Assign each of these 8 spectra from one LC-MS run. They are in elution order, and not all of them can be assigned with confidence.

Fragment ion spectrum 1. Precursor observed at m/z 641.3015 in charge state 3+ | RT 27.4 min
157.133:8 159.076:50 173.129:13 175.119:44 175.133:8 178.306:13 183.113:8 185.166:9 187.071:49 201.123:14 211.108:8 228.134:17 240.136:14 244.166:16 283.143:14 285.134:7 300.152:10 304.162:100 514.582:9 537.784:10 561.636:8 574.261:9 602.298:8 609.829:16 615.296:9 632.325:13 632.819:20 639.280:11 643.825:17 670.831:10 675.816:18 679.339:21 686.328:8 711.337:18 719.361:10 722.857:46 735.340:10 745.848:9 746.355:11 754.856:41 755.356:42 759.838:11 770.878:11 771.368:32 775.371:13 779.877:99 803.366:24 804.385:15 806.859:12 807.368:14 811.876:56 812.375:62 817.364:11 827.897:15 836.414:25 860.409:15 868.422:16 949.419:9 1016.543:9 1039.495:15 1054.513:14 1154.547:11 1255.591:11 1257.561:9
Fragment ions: nothing assigned
ID: no confident match
Measured neutral mass: 1920.883 Da

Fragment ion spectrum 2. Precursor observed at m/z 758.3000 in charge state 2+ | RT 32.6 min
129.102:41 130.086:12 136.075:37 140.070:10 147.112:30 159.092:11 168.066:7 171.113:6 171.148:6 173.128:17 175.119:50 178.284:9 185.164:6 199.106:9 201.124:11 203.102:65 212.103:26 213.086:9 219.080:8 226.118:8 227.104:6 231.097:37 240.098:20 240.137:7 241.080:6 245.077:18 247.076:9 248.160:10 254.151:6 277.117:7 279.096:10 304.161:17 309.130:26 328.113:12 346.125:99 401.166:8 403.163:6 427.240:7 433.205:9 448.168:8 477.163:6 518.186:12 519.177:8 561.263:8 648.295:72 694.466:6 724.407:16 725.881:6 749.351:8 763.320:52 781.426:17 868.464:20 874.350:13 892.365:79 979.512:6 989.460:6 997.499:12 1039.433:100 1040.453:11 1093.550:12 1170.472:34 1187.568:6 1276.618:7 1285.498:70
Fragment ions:
* 175.119 = y1
* 304.161 = y2
* 433.205 = y3
* 561.263 = y4
* 1170.472 = y9
* 1285.498 = y10
* 231.097 = b2
* 346.125 = b3
* 213.086 = b2-H2O
* 328.113 = b3-H2O
* 203.102 = a2
ID: TEDM(+15.99)FEDAQEER (firm, 99%)
Molecular formula: C60H90N16O28S
Measured neutral mass: 1514.585 Da
Order not fixed by the main ion series: T1-E2, M4-A8

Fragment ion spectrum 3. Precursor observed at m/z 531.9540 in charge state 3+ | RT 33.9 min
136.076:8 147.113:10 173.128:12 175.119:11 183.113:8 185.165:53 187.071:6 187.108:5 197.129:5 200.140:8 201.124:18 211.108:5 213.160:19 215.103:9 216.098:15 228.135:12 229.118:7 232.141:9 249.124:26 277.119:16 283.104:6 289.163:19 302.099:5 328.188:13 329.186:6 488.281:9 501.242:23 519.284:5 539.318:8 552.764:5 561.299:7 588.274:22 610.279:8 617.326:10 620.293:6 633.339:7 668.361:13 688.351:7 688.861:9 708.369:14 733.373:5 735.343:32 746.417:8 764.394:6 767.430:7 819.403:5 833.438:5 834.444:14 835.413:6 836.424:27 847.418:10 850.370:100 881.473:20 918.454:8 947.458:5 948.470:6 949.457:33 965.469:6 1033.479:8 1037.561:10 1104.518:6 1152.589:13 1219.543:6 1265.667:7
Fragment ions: nothing assigned
ID: none found
Measured neutral mass: 1592.840 Da

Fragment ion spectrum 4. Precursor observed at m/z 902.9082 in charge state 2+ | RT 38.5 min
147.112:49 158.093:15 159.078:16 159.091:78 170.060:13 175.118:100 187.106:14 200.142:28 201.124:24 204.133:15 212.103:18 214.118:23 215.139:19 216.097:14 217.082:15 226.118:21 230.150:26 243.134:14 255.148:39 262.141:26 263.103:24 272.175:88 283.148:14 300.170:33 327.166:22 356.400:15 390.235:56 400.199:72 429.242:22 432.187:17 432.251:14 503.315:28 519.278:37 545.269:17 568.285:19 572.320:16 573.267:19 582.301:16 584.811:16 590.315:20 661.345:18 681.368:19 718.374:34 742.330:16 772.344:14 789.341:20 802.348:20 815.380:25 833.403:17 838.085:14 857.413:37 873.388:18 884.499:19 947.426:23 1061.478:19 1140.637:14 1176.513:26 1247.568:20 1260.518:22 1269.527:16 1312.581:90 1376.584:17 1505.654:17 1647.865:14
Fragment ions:
* 147.112 = y1
* 262.141 = y2
* 432.251 = y4
* 519.278 = y5
* 590.315 = y6
* 661.345 = y7
* 718.374 = y8
* 833.403 = y9
* 947.426 = y10
* 1061.478 = y11
* 1176.513 = y12
* 1247.568 = y13
* 1376.584 = y14
* 1505.654 = y15
* 300.170 = b2
* 815.380 = y9-H2O
* 272.175 = a2
* 216.097 = internal ASG
* 159.091 = immonium W
ID: WLEEADNNN(+0.98)GAASGIDK (good, 95%)
Molecular formula: C75H113N21O31
Measured neutral mass: 1803.802 Da
Order not fixed by the main ion series: W1-L2, G14-I15

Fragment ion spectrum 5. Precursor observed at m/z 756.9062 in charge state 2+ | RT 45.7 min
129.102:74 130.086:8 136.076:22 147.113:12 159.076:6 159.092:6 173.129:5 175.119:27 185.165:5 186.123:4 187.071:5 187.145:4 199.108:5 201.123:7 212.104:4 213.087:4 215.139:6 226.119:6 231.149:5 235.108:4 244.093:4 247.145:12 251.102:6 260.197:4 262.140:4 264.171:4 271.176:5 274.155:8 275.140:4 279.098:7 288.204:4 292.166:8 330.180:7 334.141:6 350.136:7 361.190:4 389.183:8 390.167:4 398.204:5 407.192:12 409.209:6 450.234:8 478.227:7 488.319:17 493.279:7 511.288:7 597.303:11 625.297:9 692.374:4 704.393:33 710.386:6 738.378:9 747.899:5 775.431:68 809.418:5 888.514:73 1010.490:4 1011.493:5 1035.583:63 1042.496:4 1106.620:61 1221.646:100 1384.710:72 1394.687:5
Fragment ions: nothing assigned
ID: not identified
Measured neutral mass: 1511.798 Da

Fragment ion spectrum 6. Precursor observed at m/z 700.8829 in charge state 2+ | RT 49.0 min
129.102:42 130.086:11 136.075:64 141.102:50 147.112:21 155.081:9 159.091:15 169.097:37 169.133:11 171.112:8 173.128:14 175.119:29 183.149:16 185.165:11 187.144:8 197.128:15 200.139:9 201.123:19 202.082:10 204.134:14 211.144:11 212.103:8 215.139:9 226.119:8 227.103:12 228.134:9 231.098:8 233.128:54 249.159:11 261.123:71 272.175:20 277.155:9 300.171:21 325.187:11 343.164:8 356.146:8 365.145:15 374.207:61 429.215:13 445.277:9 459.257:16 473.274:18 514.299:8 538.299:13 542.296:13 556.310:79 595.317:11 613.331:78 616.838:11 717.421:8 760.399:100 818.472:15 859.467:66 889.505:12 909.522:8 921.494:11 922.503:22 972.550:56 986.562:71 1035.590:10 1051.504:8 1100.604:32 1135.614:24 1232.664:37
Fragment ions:
* 147.112 = y1
* 204.134 = y2
* 459.257 = y5
* 556.310 = y6
* 613.331 = y7
* 760.399 = y8
* 859.467 = y9
* 972.550 = y10
* 1135.614 = y11
* 1232.664 = y12
* 616.838 = y12 2+
* 169.097 = b2
* 429.215 = b4
* 542.296 = b5
* 129.102 = y1-H2O
* 130.086 = y1-NH3
* 538.299 = y6-H2O
* 595.317 = y7-H2O
* 141.102 = a2
* 514.299 = a5
* 155.081 = internal GP
* 233.128 = internal PY-CO
* 249.159 = internal YL-CO
* 261.123 = internal PY
* 277.155 = internal YL
* 374.207 = internal PYL
* 473.274 = internal PYLV
* 136.075 = immonium Y
ID: PAPYLVFGPPGTGK (firm, 99%)
Molecular formula: C68H101N15O17
Measured neutral mass: 1399.751 Da
Order not fixed by the main ion series: P1-A2, P10-T12

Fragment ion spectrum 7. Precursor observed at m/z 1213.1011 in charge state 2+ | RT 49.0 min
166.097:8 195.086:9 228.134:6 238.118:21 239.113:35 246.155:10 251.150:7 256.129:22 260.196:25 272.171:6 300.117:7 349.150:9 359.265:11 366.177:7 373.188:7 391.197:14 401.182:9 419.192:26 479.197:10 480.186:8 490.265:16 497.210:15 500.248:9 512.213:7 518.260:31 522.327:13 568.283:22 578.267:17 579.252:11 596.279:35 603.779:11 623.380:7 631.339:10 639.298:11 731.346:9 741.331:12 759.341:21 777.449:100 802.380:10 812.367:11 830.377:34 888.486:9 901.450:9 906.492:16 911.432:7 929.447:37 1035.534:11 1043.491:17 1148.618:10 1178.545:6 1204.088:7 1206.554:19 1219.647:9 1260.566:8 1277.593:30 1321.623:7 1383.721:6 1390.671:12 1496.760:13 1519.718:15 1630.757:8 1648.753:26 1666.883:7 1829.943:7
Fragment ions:
* 260.196 = y2
* 777.449 = y7
* 906.492 = y8
* 1035.534 = y9
* 1148.618 = y10
* 1219.647 = y11
* 1496.760 = y13
* 1829.943 = y16
* 239.113 = b2
* 497.210 = b5
* 596.279 = b6
* 759.341 = b7
* 830.377 = b8
* 929.447 = b9
* 1043.491 = b10
* 1206.554 = b11
* 603.779 = b11 2+
* 1277.593 = b12
* 639.298 = b12 2+
* 1390.671 = b13
* 1519.718 = b14
* 1648.753 = b15
* 888.486 = y8-H2O
* 479.197 = b5-H2O
* 480.186 = b5-NH3
* 578.267 = b6-H2O
* 579.252 = b6-NH3
* 741.331 = b7-H2O
* 812.367 = b8-H2O
* 911.432 = b9-H2O
* 1260.566 = b12-NH3
* 1630.757 = b15-H2O
* 568.283 = a6
* 731.346 = a7
* 802.380 = a8
* 901.450 = a9
* 1204.088 = p-H2O 2+
* 300.117 = internal EP(+15.99)G
* 349.150 = internal NYA
* 518.260 = internal P(+15.99)GAYI
* 631.339 = internal P(+15.99)GAYIL
ID: HTGSNVYAVNYALEEP(+15.99)GAYILK (tentative, 55%)
Measured neutral mass: 2424.188 Da

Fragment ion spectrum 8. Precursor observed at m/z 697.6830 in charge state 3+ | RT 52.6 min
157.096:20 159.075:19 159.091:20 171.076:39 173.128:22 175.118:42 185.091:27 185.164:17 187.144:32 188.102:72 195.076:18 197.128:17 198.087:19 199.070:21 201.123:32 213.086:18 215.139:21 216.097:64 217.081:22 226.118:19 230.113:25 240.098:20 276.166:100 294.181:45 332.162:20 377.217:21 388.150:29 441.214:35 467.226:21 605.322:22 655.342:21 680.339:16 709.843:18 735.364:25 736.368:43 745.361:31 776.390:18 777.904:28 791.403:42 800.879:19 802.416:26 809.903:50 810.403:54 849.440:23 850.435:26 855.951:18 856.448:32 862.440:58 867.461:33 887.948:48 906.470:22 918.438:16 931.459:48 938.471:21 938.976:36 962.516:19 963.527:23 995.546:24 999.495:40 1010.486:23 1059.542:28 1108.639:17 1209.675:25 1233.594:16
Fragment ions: nothing assigned
ID: not identified
Measured neutral mass: 2090.027 Da

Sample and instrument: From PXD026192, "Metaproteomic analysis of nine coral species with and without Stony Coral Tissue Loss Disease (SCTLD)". Sample details: organism: Meandrina meandrites; material: coral nubbin (tissue with skeleton). Digestion protease: trypsin. Note that the instrument was Orbitrap Fusion Lumos.